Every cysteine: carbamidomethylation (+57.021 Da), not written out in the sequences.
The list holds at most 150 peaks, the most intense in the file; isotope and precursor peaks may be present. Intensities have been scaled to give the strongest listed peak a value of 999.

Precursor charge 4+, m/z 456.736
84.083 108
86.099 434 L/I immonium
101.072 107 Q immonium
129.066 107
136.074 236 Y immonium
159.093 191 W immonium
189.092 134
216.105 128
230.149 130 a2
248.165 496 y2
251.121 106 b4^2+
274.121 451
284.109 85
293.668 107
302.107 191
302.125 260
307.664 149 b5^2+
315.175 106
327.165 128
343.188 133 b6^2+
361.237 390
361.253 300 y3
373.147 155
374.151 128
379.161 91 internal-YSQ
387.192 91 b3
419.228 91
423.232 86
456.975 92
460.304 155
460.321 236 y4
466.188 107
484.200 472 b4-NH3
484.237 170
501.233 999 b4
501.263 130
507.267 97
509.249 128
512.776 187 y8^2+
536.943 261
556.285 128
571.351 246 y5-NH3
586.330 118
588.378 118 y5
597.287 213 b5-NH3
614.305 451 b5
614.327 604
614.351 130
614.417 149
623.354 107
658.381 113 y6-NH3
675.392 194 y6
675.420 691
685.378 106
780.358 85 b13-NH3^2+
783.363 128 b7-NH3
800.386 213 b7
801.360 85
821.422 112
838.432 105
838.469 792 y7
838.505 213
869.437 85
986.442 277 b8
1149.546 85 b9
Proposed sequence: KEENLADWYSQVITK
Chance of being right: 99%
Theoretical neutral mass: 1822.9101 Da; Cleavages seen: 11 of 14; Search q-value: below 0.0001; Taxon: Homo sapiens; Order not fixed by the main ion series: K1-E3, T14-K15

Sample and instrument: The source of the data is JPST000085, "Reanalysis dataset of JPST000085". Source species: Homo sapiens. Conditions of this sample: strain: 585A1 induced pluripotent stem cell line; material: cells. Digestion of the proteins employed trypsin. Acquired on TripleTOF 5600.